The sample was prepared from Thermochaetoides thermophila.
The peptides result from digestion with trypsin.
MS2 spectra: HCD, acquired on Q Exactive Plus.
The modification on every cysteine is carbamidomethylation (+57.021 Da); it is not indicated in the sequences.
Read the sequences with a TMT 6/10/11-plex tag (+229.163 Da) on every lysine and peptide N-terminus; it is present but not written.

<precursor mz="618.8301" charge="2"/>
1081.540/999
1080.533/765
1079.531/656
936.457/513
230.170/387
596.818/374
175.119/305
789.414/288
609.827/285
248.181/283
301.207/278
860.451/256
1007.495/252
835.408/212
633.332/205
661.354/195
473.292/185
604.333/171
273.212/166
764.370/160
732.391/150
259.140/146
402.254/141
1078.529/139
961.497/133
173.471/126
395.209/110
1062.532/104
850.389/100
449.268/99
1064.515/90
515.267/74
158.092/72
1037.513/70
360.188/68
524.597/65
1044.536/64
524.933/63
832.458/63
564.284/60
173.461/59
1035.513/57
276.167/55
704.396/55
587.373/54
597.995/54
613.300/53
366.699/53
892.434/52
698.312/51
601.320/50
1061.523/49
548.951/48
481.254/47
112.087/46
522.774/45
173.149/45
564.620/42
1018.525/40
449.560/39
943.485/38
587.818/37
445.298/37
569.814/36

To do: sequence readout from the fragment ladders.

The precursor appears at m/z 618.8301 with charge 2+; its neutral mass is 1235.646 Da.

y ladder from the C-terminus, baseline water + proton = 19.018:
y1 175.119: +156.101 = R
y2 276.167: +101.048 = T
y? 633.332: +357.165 = unidentified residues
y? 764.370: +131.038 = M
y? 835.408: +71.038 = A
y? 936.457: +101.049 = T
Mass difference, last y ion to MH+: 300.20 = A with the terminal +229.16

b series (read from the N-terminus; start 1.007, a proton):
b1 301.207: +300.200 = A with the terminal +229.16
b2 402.254: +101.047 = T
b3 473.292: +71.038 = A
b4 604.333: +131.041 = M
b5 661.354: +57.021 = G
b6 732.391: +71.037 = A
b7 789.414: +57.023 = G
b8 860.451: +71.037 = A
b9 961.497: +101.046 = T
Spacing between the final b ion and MH+ minus water: 257.15 = tentatively R + T, order unknown

The matched peptide is ATAMGAGATTR, calculated mass 1235.650 Da.

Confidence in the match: confident, 99%
Fragment assignments:
936.46,y10
230.17,cleaved tag
175.12,y1
789.41,b7
609.83,p-H2O++
301.21,b1
860.45,b8
835.41,y9
633.33,y7
661.35,b5
473.29,b3
604.33,b4
273.21,a1
764.37,y8
732.39,b6
259.14,y2-NH3
402.25,b2
961.50,b9
158.09,y1-NH3
360.19,y3-NH3
1044.54,b10-H2O
832.46,a8
276.17,y2
704.40,a6
112.09,Imm-R-NH3
943.49,b9-H2O
445.30,a3